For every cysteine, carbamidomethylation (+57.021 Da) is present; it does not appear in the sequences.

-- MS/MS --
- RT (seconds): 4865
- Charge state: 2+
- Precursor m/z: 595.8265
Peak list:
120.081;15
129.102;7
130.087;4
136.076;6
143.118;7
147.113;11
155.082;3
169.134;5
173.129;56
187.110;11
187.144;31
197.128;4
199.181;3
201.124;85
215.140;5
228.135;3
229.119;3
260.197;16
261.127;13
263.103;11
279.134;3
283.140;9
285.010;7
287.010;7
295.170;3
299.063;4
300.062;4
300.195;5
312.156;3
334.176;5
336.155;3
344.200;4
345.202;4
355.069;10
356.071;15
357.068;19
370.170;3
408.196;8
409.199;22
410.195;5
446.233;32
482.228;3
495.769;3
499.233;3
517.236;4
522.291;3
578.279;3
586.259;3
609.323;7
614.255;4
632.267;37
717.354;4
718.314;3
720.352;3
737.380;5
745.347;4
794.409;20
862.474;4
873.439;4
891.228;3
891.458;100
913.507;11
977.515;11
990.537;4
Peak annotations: 147.113 y1, 260.197 y2, 522.291 y4, 609.323 y5, 737.380 y6, 794.409 y7, 891.458 y8, 446.233 y8²⁺, 990.537 y9, 495.769 y9²⁺, 201.124 b2, 300.195 b3, 129.102 y1-H2O, 130.087 y1-NH3, 720.352 y6-NH3, 873.439 y8-H2O, 173.129 a2, 155.082 int(PG), 169.134 int(VP-CO), 197.128 int(VP), 229.119 int(DI), 263.103 int(FD), 283.140 int(PGQ), 370.170 int(PGQS), 632.267 int(PGQSFD), 120.081 immonium F
Sequence: SLVPGQSFDIK
Conf.: confident, 99%
Modifications: none
Monoisotopic mass: 1189.6343 Da
Error: +3.5 ppm
Neutral mass: 1189.638 Da
Specificity: one end was not made by the enzyme

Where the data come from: The sample was sourced from Danio rerio. Conditions of this sample: material: gut; genotype: wild type. Proteins were subjected to digestion with trypsin. Acquired on Orbitrap Exploris 480 with HCD.